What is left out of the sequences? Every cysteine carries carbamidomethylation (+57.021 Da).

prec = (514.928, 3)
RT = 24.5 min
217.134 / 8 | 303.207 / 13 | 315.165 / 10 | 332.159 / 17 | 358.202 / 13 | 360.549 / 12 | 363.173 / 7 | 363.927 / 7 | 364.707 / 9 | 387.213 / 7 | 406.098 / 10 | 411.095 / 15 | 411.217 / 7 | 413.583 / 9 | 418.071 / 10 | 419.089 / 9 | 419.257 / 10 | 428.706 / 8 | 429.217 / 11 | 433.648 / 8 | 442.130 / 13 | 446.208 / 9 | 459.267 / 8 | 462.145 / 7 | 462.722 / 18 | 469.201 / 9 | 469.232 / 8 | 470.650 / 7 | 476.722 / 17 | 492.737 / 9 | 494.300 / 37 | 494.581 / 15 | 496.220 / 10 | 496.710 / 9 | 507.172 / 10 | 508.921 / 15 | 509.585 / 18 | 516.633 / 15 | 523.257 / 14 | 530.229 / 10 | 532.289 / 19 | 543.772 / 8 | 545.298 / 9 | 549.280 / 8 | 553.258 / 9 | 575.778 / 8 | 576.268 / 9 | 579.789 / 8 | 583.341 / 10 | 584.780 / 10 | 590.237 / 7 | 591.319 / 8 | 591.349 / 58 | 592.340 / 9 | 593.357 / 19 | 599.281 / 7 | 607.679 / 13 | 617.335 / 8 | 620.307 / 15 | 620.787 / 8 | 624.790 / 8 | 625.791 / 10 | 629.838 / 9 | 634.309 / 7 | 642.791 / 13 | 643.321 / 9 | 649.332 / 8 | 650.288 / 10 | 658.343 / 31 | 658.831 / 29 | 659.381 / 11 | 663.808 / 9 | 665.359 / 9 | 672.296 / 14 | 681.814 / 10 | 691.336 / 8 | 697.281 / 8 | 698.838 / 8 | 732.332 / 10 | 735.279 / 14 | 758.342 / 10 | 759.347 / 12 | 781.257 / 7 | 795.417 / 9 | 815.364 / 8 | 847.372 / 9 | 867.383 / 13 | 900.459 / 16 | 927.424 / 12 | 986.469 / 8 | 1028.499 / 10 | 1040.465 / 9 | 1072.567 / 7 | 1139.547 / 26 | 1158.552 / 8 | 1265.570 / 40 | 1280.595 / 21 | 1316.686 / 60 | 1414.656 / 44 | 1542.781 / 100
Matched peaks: y4 at 494.30, y5 at 591.35, y6 2+ at 364.71, y8 at 900.46, y9 at 1028.50, y12 at 1414.66, b5 at 643.32, b6 at 758.34, b7 at 815.36, b8 2+ at 476.72, b12 2+ at 698.84, y10-H2O at 1139.55, y11-NH3 2+ at 663.81, b11-H2O at 1265.57, parent-H2O 3+ at 508.92, internal-PFS at 332.16
Interpretation: KAWEQDGHPFSIK, firm, 99%
Mods: none
Formula: C71H103N19O20
Share of listed intensity explained: 24%
Source protein: STAS domain protein (CCNA_00440, A0A0H3C3R0)
Position in protein: 54-66
Protein's organism: Caulobacter vibrioides

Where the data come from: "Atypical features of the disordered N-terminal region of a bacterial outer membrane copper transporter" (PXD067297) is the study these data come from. Origin (species): Caulobacter vibrioides NA1000. Sample conditions: strain: NA1000; medium: PYE. Proteins were subjected to digestion with trypsin. Source instrument: timsTOF Pro.